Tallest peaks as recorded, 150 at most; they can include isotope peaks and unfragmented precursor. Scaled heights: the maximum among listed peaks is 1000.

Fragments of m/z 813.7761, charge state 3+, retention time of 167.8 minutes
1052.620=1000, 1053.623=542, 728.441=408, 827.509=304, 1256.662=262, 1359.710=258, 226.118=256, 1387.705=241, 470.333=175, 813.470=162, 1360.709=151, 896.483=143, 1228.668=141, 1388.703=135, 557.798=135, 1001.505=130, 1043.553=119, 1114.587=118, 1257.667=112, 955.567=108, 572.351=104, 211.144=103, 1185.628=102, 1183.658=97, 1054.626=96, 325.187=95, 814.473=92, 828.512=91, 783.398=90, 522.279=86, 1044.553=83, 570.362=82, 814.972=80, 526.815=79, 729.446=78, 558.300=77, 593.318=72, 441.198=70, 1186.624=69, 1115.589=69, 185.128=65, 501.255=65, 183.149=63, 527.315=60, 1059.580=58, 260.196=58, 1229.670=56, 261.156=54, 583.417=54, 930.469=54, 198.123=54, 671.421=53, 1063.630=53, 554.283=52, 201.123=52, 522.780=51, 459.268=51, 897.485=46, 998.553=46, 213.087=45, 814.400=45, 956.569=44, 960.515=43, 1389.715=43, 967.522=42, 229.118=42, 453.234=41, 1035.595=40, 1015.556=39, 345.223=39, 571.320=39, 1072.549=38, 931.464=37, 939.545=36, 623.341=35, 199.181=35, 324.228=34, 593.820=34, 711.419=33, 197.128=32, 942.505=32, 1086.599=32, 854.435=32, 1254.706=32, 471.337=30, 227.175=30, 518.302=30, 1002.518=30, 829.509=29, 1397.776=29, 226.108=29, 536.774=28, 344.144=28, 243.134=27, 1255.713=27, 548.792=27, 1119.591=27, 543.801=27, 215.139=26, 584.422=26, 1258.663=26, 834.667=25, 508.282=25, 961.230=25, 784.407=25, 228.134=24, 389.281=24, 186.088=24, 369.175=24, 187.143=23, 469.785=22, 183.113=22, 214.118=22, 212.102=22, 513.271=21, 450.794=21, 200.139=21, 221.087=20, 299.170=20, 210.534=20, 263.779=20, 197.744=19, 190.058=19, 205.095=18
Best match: AITERPDLFAAAMPQVGVLNAVR, secure, 99%
Precursor error: -1.6 ppm
Intensity explained: 74%
Backbone bonds with an ion: 16 of 22
Precursor neutral mass: 2438.306 Da
Order taken from the database: A1-I2, T3-R5, P6-D7, A21-R23
Peak labels: {"1052.62": "y10", "1053.62": "y10 isotope", "728.44": "y7", "827.51": "y8", "1256.66": "b12", "1359.71": "a13", "226.12": "PQ internal", "1387.71": "b13", "1360.71": "a13 isotope", "896.48": "b8", "1228.67": "a12", "1388.70": "b13 isotope", "557.80": "b10 2+", "1043.55": "b9", "1114.59": "b10", "1257.67": "b12 isotope", "955.57": "y9", "572.35": "y5", "1185.63": "b11", "1183.66": "y11", "1054.63": "y10 2nd isotope", "325.19": "PQV internal", "828.51": "y8 isotope", "783.40": "b7", "522.28": "b9 2+", "1044.55": "b9 isotope", "526.82": "y10 2+", "729.45": "y7 isotope", "558.30": "b10 2+ isotope", "593.32": "b11 2+", "1186.62": "b11 isotope", "1115.59": "b10 isotope", "185.13": "b2", "527.32": "y10 2+ isotope", "1229.67": "a12 isotope", "198.12": "PQ-CO internal", "671.42": "y6", "201.12": "DL-CO internal", "522.78": "b9 2+ isotope", "459.27": "y4", "897.49": "b8 isotope", "213.09": "PD internal", "956.57": "y9 isotope", "1389.72": "b13 2nd isotope", "229.12": "DL internal", "1035.60": "y10-NH3", "1015.56": "a9", "345.22": "y3", "571.32": "b5", "593.82": "b11 2+ isotope", "711.42": "y7-NH3", "197.13": "IT-H2O internal", "1086.60": "a10", "1254.71": "y12", "518.30": "y10-NH3 2+", "829.51": "y8 2nd isotope", "1255.71": "y12 isotope", "548.79": "b10-H2O 2+", "1119.59": "y21-NH3 2+", "215.14": "IT internal", "1258.66": "b12 2nd isotope", "784.41": "b7 isotope", "228.13": "QV internal", "186.09": "NA internal", "187.14": "IT-CO internal", "214.12": "AAA internal", "513.27": "b9-H2O 2+", "200.14": "QV-CO internal", "299.17": "LNA internal"}

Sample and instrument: In terms of species, the sample is from Chlorobaculum tepidum TLS. Conditions of this sample: material: whole cell lysate; time: 20 hours post incubation. enzyme=trypsin. Fragmented by HCD.